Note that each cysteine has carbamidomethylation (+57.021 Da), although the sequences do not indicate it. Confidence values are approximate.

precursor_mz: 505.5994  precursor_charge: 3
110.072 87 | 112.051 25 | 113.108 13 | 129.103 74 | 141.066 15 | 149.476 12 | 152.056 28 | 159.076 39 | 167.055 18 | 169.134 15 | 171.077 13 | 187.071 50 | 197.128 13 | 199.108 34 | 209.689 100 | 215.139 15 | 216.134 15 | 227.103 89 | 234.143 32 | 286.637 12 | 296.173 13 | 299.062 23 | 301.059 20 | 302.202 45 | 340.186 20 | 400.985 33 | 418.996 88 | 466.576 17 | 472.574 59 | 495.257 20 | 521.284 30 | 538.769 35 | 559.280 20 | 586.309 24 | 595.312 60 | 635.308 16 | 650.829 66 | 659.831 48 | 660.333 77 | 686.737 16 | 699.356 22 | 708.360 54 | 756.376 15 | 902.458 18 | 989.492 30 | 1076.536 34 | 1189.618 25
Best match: VPELSSGGKTSTHSK
How sure: 99%
Alternatives: -
Formula: C63H107N19O24 | Calculated monoisotopic mass: 1513.7736 Da | Precursor mass error: +1.8 ppm | Intensity explained: 60% | Backbone bonds with an ion: 9 of 14 | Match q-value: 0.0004 | Residues whose order the peaks leave open: G7-K9, S11-H13, S14-K15
Annotated peaks:
110.072 87 <immonium H> | 112.051 25 <none> | 113.108 13 <none> | 129.103 74 <y1-18> | 141.066 15 <none> | 149.476 12 <none> | 152.056 28 <none> | 159.076 39 <none> | 167.055 18 <none> | 169.134 15 <a2> | 171.077 13 <none> | 187.071 50 <none> | 197.128 13 <b2> | 199.108 34 <internal PE-28> | 209.689 100 <none> | 215.139 15 <none> | 216.134 15 <y2-18> | 227.103 89 <internal PE> | 234.143 32 <y2> | 286.637 12 <none> | 296.173 13 <none> | 299.062 23 <none> | 301.059 20 <none> | 302.202 45 <none> | 340.186 20 <internal PEL> | 400.985 33 <none> | 418.996 88 <none> | 466.576 17 <none> | 472.574 59 <y14^3+> | 495.257 20 <y10^2+> | 521.284 30 <none> | 538.769 35 <y11^2+> | 559.280 20 <y5> | 586.309 24 <y12-18^2+> | 595.312 60 <y12^2+> | 635.308 16 <none> | 650.829 66 <y13-18^2+> | 659.831 48 <y13^2+> | 660.333 77 <y6> | 686.737 16 <none> | 699.356 22 <y14-18^2+> | 708.360 54 <y14^2+> | 756.376 15 <none> | 902.458 18 <y9> | 989.492 30 <y10> | 1076.536 34 <y11> | 1189.618 25 <y12>

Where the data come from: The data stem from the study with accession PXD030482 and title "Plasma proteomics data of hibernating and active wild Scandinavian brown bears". Sample from Ursus arctos arctos. Plasma proteomics of wild subadult Scandinavian brown bears sampled during hibernation (winter) and in the active state (summer). Paired winter and summer samples from the same bears allow identification of proteins linked to hibernation physiology. Conditions of this sample: material: blood plasma (EDTA); extract: 50K MWCO filter permeate. Protein cleavage by trypsin. How were the spectra acquired? On Q Exactive HF, using HCD.